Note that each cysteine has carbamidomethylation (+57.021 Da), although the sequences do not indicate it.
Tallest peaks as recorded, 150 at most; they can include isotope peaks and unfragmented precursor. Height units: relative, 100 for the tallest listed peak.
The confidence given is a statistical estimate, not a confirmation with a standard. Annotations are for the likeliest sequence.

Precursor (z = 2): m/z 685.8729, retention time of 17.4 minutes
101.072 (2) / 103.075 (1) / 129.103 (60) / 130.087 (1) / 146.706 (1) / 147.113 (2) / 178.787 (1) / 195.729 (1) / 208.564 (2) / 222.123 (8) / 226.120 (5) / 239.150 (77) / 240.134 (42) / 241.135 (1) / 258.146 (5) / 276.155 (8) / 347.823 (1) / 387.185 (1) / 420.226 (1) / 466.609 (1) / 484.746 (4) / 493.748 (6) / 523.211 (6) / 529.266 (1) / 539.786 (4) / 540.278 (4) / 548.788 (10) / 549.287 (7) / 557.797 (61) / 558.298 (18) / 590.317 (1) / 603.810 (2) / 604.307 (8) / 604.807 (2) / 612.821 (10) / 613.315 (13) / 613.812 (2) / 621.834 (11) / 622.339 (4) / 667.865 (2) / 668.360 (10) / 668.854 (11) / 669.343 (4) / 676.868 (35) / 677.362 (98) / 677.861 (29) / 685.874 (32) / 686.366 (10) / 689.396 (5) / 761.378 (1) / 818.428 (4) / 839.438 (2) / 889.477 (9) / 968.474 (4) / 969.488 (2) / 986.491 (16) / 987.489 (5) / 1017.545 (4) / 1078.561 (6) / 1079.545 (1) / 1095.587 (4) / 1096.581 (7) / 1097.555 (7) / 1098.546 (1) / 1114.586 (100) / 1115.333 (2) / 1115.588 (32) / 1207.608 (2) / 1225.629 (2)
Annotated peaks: 147.113 = y1 +K; 276.155 = y2 +E; 689.396 = y5 +RKE; 818.428 = y6 +E; 889.477 = y7 +A; 1114.586 = y9 +PQ; 557.797 = y9++; 1095.587 = b9; 612.821 = b10++ +E; 129.103 = y1-H2O; 130.087 = y1-NH3; 258.146 = y2-H2O; 387.185 = y3-H2O; 1096.581 = y9-H2O; 1097.555 = y9-NH3; 548.788 = y9-H2O++; 239.150 = b2-H2O; 240.134 = b2-NH3; 1078.561 = b9-NH3; 539.786 = b9-NH3++; 1207.608 = b10-NH3; 603.810 = b10-H2O++; 604.307 = b10-NH3++; 101.072 = a1; 676.868 = precursor-H2O++; 677.362 = precursor-NH3++; 685.874 = precursor++; 226.120 = internal PQ; 241.135 = b2-NH3 isotope; 549.287 = y9-H2O++ isotope; 558.298 = y9++ isotope; 604.807 = b10-NH3++ isotope; 677.861 = precursor-NH3++ isotope; 1115.588 = y9 isotope
Best match: QKPQAERKEEK - very high
Mods: none
Monoisotopic mass: 1369.7314 Da
Mass error: -0.1 ppm
Matched intensity: 82%
Bonds covered: 6 of 10
Organism: Homo sapiens
Neutral mass: 1369.731 Da
Order taken from the database: Q1-K2, P3-Q4, R7-E9

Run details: The sample derives from Homo sapiens. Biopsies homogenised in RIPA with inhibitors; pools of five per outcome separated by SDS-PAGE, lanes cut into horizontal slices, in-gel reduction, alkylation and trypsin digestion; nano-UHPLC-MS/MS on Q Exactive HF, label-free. Sample details: run type: fraction series; material: kidney cortex biopsy, pooled; fraction: gel slice 14. Digestion was done with trypsin. Spectrometer: Q Exactive HF.